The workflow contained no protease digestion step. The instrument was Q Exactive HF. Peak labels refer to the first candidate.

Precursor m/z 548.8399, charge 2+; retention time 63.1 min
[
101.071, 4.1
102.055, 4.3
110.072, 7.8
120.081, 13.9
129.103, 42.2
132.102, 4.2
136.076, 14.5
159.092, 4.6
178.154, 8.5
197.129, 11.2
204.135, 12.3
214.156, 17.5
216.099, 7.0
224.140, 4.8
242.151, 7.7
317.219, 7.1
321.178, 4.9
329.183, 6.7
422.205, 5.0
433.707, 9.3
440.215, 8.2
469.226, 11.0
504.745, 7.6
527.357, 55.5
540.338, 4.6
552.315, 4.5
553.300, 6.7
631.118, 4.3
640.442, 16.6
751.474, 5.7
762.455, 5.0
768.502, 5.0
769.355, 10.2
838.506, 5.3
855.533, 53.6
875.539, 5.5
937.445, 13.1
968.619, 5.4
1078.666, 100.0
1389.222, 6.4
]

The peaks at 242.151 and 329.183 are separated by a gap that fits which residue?
Observed difference: 87.032. Matching residue: serine (S). Residue mass: 87.032.

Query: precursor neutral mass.
That works out to 1095.665 Da: (m/z − 1.00728) × 2.

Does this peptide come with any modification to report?
Nope.

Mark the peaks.
527.357 -> y5, 855.533 -> y8, 129.103 -> y1-18, 214.156 -> a2, 640.442 -> y6, 204.135 -> y2, 440.215 -> b4-17, 242.151 -> b2, 317.219 -> y3, 216.099 -> int SQ, 329.183 -> b3, 553.300 -> b5-17, 751.474 -> y7-17, 875.539 -> b8-18, 968.619 -> y9, 838.506 -> y8-17, 762.455 -> b7-18, 768.502 -> y7, 224.140 -> b2-18, 552.315 -> b5-18, 101.071 -> a1

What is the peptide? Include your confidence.
QLSQIPLLGK
Match confidence: 0.99
Runners-up: nothing close